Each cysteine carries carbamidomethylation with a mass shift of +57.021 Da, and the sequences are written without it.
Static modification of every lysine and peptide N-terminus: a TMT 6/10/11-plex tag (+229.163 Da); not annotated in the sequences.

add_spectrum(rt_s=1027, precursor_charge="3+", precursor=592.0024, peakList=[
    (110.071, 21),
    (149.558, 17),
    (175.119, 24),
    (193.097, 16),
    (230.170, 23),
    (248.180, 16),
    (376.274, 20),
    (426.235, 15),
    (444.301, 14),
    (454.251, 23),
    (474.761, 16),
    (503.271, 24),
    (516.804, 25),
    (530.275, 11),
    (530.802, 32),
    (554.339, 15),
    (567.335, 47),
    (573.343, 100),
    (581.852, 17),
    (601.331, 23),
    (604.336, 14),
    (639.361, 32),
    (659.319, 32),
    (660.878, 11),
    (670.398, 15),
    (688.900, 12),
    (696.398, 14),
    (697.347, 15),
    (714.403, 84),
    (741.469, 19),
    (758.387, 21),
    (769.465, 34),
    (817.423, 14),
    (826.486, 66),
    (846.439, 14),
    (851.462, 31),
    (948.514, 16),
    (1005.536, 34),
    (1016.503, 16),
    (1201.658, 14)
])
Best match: TLEPVGPHFLAHAR (confidence 99%)
Modifications: only the fixed ones
Theoretical neutral mass: 1772.9889 Da
Precursor error: -2.0 ppm
Protein match: Putative ribosome associated protein (CTHT_0006310, G0RYD6)
Taxon: Chaetomium thermophilum
Neutral mass: 1772.985 Da
Order taken from the database: T1-L2, H12-A13
Ion assignments: 110.071: imm H | 175.119: y1 | 230.170: tag ion | 426.235: y7^2 | 444.301: b2 | 454.251: y4 | 474.761: y8^2 | 503.271: y9^2 | 530.802: b8^2 | 567.335: y5 | 573.343: b3 | 601.331: y11^2 | 604.336: b9^2 | 660.878: b10^2 | 670.398: b4 | 696.398: b11^2 | 714.403: y6 | 741.469: a5 | 769.465: b5 | 826.486: b6 | 851.462: y7 | 948.514: y8 | 1005.536: y9 | 1201.658: y11

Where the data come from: Biological source: Thermochaetoides thermophila. Conditions of this sample: strain: CGMCC 3.17990; material: mycelium; medium: CCM medium; time: 3 days growth; temperature: 30, 50 and 55 °C mixed in one TMT set; fraction: 16. The digesting enzyme was trypsin. Spectra from Q Exactive Plus, fragmentation method HCD.